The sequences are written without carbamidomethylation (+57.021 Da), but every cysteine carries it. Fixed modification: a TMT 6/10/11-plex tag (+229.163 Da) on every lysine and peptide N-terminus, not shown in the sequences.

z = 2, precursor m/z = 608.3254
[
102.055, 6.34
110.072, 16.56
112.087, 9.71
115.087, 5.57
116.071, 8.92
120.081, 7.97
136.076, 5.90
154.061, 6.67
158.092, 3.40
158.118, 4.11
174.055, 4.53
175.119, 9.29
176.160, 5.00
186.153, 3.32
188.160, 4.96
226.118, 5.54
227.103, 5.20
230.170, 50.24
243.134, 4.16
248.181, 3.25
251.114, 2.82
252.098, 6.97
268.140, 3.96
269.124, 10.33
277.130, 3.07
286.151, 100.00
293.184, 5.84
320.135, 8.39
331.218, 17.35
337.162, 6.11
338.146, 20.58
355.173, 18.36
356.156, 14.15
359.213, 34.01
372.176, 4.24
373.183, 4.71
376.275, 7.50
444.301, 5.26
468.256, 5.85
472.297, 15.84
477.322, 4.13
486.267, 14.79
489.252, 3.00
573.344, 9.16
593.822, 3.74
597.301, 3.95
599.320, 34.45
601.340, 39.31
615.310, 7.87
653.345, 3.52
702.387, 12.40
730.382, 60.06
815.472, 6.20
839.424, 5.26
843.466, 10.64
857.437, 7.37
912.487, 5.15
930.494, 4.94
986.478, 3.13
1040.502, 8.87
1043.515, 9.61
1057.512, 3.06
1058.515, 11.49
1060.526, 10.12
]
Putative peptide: ELEEISE[-18.0106]R
Match confidence: uncertain, 45%
Other possibilities: ELEELSE[-18.0106]R - uncertain, 45%
Measured neutral mass: 1214.636 Da
Fragment annotation for the leading candidate: 102.06 = immonium E | 112.09 = immonium R-NH3 | 158.09 = y1-NH3 | 175.12 = y1 | 230.17 = intact tag | 243.13 = internal LE | 268.14 = y2-H2O | 269.12 = y2-NH3 | 286.15 = y2 | 331.22 = a1 | 355.17 = y3-H2O | 356.16 = y3-NH3 | 359.21 = b1 | 372.18 = internal LEE | 373.18 = y3 | 444.30 = a2 | 468.26 = y4-H2O | 472.30 = b2 | 486.27 = y4 | 573.34 = a3 | 597.30 = y5-H2O | 599.32 = precursor-H2O++ | 601.34 = b3 | 615.31 = y5 | 702.39 = a4 | 730.38 = b4 | 815.47 = a5 | 839.42 = y7-H2O | 843.47 = b5 | 857.44 = y7 | 912.49 = b6-H2O | 930.49 = b6

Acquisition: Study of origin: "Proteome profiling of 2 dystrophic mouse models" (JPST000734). The sample originates from Mus musculus. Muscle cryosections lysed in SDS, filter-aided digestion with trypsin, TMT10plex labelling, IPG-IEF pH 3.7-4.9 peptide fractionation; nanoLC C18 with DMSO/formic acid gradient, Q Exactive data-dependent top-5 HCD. Sample details: strain: C57BL/6 background; material: tibialis anterior muscle; health: mixed: healthy and Duchenne muscular dystrophy models; multiplexed genotypes: wild type, mdx, mdx52 (3 mice each); fraction: IEF fraction 66. The digestion used trypsin. MS instrument: Q Exactive | fragmentation: HCD.